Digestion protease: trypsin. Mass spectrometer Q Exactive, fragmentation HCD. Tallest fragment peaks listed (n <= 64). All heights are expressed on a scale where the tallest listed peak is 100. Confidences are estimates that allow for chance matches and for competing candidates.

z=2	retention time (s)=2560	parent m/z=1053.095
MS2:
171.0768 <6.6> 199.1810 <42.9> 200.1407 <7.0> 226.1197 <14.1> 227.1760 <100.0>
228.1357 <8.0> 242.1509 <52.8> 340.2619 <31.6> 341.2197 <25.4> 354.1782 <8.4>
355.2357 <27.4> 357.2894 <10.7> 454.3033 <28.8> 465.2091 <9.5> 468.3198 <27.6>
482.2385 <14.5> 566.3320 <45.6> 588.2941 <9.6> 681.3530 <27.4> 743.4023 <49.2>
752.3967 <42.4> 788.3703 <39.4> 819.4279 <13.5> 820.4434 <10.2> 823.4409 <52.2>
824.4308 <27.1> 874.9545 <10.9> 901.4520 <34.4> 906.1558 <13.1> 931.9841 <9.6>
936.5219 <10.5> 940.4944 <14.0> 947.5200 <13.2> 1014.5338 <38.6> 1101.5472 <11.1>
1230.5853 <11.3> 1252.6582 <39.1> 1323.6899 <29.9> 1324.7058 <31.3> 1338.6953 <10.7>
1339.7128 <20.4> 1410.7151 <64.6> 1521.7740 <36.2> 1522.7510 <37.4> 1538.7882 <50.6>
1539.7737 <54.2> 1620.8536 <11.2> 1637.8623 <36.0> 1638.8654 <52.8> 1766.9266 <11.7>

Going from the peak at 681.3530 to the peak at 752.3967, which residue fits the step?
For a gap of 71.0437, the match is alanine (A), with residue mass 71.0371.

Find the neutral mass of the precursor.
Evaluating 2 × (m/z − 1.00728) gives 2104.175 Da.

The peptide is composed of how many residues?
19 residues long.

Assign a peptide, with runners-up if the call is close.
LLLQVQSASTQIAADKQYK (prob. 99%)

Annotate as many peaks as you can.
199.1810 -> a2 | 200.1407 -> internal-QV-CO | 227.1760 -> b2 | 228.1357 -> internal-QV | 242.1509 -> internal-LQ | 340.2619 -> b3 | 341.2197 -> internal-LQV | 355.2357 -> internal-LLQ | 454.3033 -> internal-LLQV | 468.3198 -> b4 | 566.3320 -> y4 | 681.3530 -> y5 | 752.3967 -> y6 | 819.4279 -> y15++ | 823.4409 -> y7 | 874.9545 -> y16-NH3++ | 936.5219 -> y8 | 1252.6582 -> y11 | 1323.6899 -> y12 | 1410.7151 -> y13 | 1521.7740 -> y14-NH3 | 1538.7882 -> y14 | 1620.8536 -> y15-NH3 | 1637.8623 -> y15 | 1638.8654 -> y15 isotope

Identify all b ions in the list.
b2, b3 and b4.

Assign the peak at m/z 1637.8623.
At m/z 1637.8623: y15, corresponding to the last 15 residues (VQSASTQIAADKQYK), charge 1+.